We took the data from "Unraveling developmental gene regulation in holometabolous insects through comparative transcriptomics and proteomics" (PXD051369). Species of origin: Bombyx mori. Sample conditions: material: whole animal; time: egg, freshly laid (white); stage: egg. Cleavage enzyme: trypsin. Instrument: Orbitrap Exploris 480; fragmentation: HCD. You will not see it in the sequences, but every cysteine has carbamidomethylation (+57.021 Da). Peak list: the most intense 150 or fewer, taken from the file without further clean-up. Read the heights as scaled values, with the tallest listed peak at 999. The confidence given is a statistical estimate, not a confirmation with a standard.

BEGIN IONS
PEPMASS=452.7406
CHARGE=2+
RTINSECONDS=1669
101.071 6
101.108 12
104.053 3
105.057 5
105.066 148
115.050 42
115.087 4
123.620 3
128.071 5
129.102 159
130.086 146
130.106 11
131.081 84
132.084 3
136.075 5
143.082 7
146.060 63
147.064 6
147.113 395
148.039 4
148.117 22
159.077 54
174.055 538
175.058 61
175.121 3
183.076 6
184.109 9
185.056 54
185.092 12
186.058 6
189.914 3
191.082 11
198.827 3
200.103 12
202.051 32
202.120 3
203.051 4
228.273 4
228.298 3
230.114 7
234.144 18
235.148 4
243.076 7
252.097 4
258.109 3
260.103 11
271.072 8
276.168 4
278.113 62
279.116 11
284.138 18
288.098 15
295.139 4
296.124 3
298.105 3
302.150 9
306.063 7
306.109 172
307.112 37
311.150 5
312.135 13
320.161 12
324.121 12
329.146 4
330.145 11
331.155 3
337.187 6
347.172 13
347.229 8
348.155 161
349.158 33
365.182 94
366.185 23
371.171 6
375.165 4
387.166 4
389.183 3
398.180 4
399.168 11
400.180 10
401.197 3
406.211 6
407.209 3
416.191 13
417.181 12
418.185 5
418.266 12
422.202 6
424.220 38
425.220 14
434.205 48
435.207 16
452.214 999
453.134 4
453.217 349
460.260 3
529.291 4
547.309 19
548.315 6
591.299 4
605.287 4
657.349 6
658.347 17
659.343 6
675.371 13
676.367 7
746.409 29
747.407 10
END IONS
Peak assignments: y1 147.11, y2 234.14, y3 347.23, y4 418.27, y5 547.31, y6 675.37, y7 746.41, b2 159.08, b3 230.11, y1-H2O 129.10, y1-NH3 130.09, y6-NH3 658.35, a2 131.08, a3 202.12, AQE internal 329.15, AAQE internal 400.18, Q immonium 101.07, K immonium 101.11, y1-H2O iso1 130.11, a2 iso1 132.08, y1 iso1 148.12, y2 iso1 235.15, y5 iso1 548.32, y7 iso1 747.41
Sequences that fit:
* SAAQEALSK, probability 99%
Modified residues: none; Calculated mass: 903.4662 Da; Mass error: +0.5 ppm; Matched intensity: 24%; Bonds covered: 7 of 8; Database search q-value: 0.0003; Protein: F-ATPase delta subunit (100101165, Q1HQ34); Protein positions: 120-128; Taxon: Bombyx mori; Precursor neutral mass: 903.467 Da; Order not fixed by the main ion series: S1-A2